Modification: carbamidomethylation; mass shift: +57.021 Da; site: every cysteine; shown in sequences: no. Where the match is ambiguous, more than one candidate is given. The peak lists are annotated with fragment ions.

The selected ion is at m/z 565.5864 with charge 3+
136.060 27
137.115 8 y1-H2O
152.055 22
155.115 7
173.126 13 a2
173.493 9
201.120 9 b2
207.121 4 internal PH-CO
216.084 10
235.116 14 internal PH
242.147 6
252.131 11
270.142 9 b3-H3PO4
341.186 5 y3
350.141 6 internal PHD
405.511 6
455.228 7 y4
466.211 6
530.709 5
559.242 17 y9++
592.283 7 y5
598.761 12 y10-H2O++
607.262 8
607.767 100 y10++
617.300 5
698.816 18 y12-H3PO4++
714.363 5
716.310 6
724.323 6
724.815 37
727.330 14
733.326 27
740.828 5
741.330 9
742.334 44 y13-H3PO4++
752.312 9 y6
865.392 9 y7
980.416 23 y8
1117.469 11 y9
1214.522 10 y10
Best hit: ISS[Phospho]IPHDLCHNGEK[Label:13C(6)15N(2)]
Estimated probability: 98%
PTMs: phosphorylation on S3 and a heavy SILAC label on K14 | Chemical formula: C61[13C]6H108N19[15N]2O26PS | Calculated mass: 1693.7375 Da | Cleavages seen: 9 of 13 | Source protein: Stromal interaction molecule 2 (STIM2, Q9P246) | Location: 717-730 | Residues whose order the peaks leave open: I1-S2, S3-I4, G12-K14

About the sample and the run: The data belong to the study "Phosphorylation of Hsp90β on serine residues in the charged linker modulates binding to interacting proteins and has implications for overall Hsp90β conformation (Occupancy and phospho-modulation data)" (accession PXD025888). The specimen is from Homo sapiens. Spectra from Orbitrap Fusion.